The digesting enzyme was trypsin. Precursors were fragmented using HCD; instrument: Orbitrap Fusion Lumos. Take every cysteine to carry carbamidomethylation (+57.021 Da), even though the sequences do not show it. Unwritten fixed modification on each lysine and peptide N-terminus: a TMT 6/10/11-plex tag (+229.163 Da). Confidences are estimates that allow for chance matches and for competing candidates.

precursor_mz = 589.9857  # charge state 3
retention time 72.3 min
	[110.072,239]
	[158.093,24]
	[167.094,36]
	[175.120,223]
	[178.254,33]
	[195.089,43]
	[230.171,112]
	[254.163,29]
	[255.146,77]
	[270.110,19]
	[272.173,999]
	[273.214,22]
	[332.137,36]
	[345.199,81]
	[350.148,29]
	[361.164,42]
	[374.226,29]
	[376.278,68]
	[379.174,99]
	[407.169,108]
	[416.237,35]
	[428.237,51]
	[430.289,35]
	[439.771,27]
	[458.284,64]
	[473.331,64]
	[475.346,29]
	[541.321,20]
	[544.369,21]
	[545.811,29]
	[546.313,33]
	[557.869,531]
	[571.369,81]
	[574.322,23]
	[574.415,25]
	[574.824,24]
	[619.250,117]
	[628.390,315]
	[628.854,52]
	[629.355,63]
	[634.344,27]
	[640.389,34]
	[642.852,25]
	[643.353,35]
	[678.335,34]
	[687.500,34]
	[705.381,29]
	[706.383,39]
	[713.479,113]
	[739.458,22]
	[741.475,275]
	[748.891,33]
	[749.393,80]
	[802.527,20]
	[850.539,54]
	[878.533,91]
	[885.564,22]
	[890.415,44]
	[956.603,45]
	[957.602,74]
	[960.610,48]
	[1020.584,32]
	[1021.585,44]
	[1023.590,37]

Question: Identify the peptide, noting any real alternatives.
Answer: DLLGLHPDGHPDPR - 0.99

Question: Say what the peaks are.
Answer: 110.072 imm H, 158.093 y1-NH3, 167.094 int(GH-CO), 175.120 y1, 195.089 int(GH), 230.171 whole tag, 254.163 y2-H2O, 255.146 y2-NH3, 270.110 int(PDG), 272.173 y2, 345.199 b1, 350.148 int(HPD), 407.169 int(HPDG), 430.289 a2, 439.771 b6^2, 458.284 b2, 545.811 b8^2, 546.313 b8^2 isotope, 571.369 b3, 574.322 b9^2, 574.824 b9^2 isotope, 619.250 int(PDGHPD), 628.390 b4, 642.852 b10^2, 643.353 b10^2 isotope, 678.335 y6, 713.479 a5, 741.475 b5, 748.891 b12^2, 850.539 a6, 878.533 b6, 890.415 y8

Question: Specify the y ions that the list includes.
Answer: y1, y2, y6 and y8.

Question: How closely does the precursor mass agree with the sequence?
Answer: m/z (calc) = 589.9828; error = +4.9 ppm.